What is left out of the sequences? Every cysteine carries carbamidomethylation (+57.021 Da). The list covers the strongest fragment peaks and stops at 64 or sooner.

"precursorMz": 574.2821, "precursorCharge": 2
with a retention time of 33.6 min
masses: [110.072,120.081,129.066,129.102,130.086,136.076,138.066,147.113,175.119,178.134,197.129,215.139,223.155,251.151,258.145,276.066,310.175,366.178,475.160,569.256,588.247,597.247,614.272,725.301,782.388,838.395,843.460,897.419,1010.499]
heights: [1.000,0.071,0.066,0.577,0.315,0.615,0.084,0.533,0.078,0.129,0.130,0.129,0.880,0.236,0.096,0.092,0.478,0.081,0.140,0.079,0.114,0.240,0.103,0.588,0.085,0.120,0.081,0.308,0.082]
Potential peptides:
1. HIDCAQIYK 99%
Modified residues: only the fixed ones
Molecular formula: C50H78N14O15S
Bond coverage: 7 of 8
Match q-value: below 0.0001
Taxon: Solanum lycopersicum
Order not fixed by the main ion series: C4-A5
Annotated peaks:
* 110.072 = H immonium
* 129.102 = y1-H2O
* 130.086 = y1-NH3
* 136.076 = Y immonium
* 147.113 = y1
* 223.155 = a2
* 251.151 = b2
* 276.066 = internal DC
* 310.175 = y2
* 366.178 = b3
* 475.160 = internal DCAQ
* 597.247 = b5
* 725.301 = b6
* 782.388 = y6
* 838.395 = b7
* 897.419 = y7
* 1010.499 = y8

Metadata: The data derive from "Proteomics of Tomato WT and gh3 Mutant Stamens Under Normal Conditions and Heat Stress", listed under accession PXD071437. The sample analysed here came from Solanum lycopersicum. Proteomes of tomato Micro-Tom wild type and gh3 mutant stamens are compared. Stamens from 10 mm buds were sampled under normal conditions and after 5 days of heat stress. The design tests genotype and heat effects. Conditions of this sample: strain: Micro-Tom; material: stamens from 10 mm floral buds. The proteins underwent trypsin digestion. Recorded on Q Exactive.